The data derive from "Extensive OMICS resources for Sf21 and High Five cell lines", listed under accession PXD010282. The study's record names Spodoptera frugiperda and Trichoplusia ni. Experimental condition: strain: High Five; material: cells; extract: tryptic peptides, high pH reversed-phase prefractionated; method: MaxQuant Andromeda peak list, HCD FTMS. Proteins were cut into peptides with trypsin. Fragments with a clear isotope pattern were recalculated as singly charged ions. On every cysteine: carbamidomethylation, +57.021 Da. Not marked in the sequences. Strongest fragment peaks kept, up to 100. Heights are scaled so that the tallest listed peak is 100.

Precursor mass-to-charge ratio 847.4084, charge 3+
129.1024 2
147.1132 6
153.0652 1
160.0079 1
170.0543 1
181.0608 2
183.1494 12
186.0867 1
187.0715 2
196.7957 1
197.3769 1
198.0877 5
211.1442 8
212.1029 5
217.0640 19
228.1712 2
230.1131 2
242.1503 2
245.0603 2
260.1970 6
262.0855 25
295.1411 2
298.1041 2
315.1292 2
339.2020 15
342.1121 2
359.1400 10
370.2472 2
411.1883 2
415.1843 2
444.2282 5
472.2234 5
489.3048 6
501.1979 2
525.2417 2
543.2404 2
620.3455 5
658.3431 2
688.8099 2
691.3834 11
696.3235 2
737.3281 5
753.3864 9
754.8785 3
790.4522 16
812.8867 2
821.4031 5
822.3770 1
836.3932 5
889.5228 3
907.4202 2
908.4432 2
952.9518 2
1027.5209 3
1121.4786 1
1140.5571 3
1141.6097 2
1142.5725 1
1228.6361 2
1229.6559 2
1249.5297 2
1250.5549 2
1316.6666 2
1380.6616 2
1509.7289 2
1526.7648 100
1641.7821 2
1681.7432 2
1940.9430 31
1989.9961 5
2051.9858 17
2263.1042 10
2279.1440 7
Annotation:
y1: 147.1132
y2: 260.1970
y4: 489.3048
y5: 620.3455
y6: 691.3834
y7: 790.4522
y8: 889.5228
y10: 1141.6097
y11: 1228.6361
y12++: 658.3431
y14: 1526.7648
y15: 1641.7821
y15++: 821.4031
y18: 1940.9430
y21: 2279.1440
b2: 262.0855
b3: 359.1400
b4: 472.2234
y1-H2O: 129.1024
y3-H2O: 370.2472
y14-NH3: 1509.7289
y14-H2O++: 754.8785
y15-NH3++: 812.8867
y19-NH3: 2051.9858
b2-CH4SO: 198.0877
b2-NH3: 245.0603
b3-CH4SO: 295.1411
b3-NH3: 342.1121
a4: 444.2282
internal-PL-CO: 183.1494
internal-QG: 186.0867
internal-GE: 187.0715
internal-PL: 211.1442
internal-NP: 212.1029
internal-TQ: 230.1131
internal-LQ: 242.1503
internal-QGE: 315.1292
internal-PLQ: 339.2020
internal-GELD: 415.1843
internal-PNSSD: 501.1979
Best match: M[+15.9949]NPLQGELDPNSSDHVVAMTQLK (confidence 99%)
Mods: oxidation on M1
Chemical formula: C106H174N30O38S2
Precursor mass error: -0.5 ppm
Share of listed intensity explained: 77%
Bonds covered: 16 of 22
Measured neutral mass: 2539.203 Da
Order not fixed by the main ion series: M1-N2, G6-L8, P10-N11, D14-H15, T20-Q21